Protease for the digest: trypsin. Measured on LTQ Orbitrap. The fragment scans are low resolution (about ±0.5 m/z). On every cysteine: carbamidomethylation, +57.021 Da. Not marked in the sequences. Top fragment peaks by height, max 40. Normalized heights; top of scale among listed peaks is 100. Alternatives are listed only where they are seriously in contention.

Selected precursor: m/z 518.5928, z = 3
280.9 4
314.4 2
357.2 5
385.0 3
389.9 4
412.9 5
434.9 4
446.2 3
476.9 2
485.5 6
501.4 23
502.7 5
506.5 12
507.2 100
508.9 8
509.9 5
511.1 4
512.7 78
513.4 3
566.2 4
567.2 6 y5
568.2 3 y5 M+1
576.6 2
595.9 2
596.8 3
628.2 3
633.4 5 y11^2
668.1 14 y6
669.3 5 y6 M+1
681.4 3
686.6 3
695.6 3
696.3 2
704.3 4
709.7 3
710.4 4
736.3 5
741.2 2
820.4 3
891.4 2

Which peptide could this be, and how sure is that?
QCLKDIQTGEYAK
P(correct): 0.99

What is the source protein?
Ketol-acid reductoisomerase (NADP(+)) (ilvC, B2U7S3, Ralstonia pickettii), residues 276 to 288.

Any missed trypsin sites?
The count is 1, after K4.